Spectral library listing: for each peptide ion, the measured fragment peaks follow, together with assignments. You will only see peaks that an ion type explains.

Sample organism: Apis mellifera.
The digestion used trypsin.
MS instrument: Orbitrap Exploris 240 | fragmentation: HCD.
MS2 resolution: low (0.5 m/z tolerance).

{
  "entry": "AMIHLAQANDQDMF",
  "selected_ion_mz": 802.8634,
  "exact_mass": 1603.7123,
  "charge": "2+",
  "ions": [[836.5, 3267, "b8"], [765.5, 4709, "b7"], [637.4, 9668, "b6"], [566.3, 8594, "b5"], [523.3, 2617, "y4-NH3"], [453.2, 10000, "b4"], [435.3, 2084, "b4-H2O"], [412.2, 3604, "y3"], [316.2, 2515, "b3"], [297.2, 3752, "y2"], [203.1, 3933, "b2"], [175.2, 4341, "a2"], [166.2, 3325, "y1"]]
}
P(correct): 99%

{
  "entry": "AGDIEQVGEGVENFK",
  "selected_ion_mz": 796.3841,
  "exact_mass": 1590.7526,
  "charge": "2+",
  "ions": [[1235.7, 1276, "y11"], [1106.6, 899, "y10"], [1090.7, 607, "y10-NH3 isotope"], [1089.6, 1309, "y10-NH3"], [979.6, 2021, "y9 isotope"], [978.6, 3042, "y9"], [880.5, 2030, "y8 isotope"], [879.5, 4153, "y8"], [862.5, 605, "y8-NH3"], [693.4, 2117, "y6"], [676.4, 624, "y6-NH3"], [614.2, 901, "b6"], [538.3, 682, "y4 isotope"], [537.3, 1969, "y4"], [486.2, 1427, "b5"], [409.3, 599, "y3 isotope"], [408.3, 2272, "y3"], [391.3, 737, "y3-NH3"], [357.3, 1729, "b4"], [339.2, 977, "b4-H2O"], [329.2, 3374, "a4"], [294.3, 1509, "y2"], [244.2, 10000, "b3"], [216.3, 701, "a3"], [147.2, 1863, "y1"], [129.1, 2310, "b2"]]
}
P(correct): 99%

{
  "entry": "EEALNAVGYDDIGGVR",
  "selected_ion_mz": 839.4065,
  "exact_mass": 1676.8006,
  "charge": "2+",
  "ions": [[1235.7, 6525, "y12"], [1218.6, 2477, "y12-NH3"], [951.5, 6798, "y9"], [616.4, 2606, "y6"], [610.3, 4318, "b6-H2O"], [501.4, 6252, "y5"], [415.2, 2530, "a4"], [371.2, 3963, "y4-NH3"], [331.3, 3831, "y3"], [330.2, 7079, "b3"], [314.2, 3239, "y3-NH3"], [312.2, 5869, "b3-H2O"], [259.1, 6677, "b2"], [256.2, 2583, "y2-H2O"], [241.2, 5818, "b2-H2O"], [175.1, 10000, "y1"], [157.1, 5661, "y1-H2O"], [136.2, 4452, "imm. Y"]]
}
P(correct): 99%

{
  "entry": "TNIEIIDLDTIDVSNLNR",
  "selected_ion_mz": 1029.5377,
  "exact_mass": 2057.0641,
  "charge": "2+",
  "ions": [[1487.8, 1519, "y13"], [1374.8, 1843, "y12"], [1259.8, 1597, "y11"], [1147.7, 1754, "y10 isotope"], [1146.7, 2131, "y10"], [1032.7, 2026, "y9 isotope"], [1031.6, 2808, "y9"], [817.5, 1611, "y7"], [703.4, 2239, "y6 isotope"], [702.5, 3938, "y6"], [603.4, 2123, "y5"], [586.4, 1115, "y5-NH3"], [571.4, 1669, "b5"], [554.4, 1135, "b5-NH3"], [459.2, 1736, "b4 isotope"], [458.3, 5229, "b4"], [441.3, 1694, "b4-NH3"], [440.2, 1582, "b4-H2O"], [402.3, 1147, "y3"], [329.2, 4192, "b3"], [312.2, 2341, "b3-NH3"], [311.2, 1545, "b3-H2O"], [272.2, 1182, "y2-NH3"], [216.2, 10000, "b2"], [199.2, 2405, "b2-NH3"], [175.2, 2502, "y1"]]
}
P(correct): 99%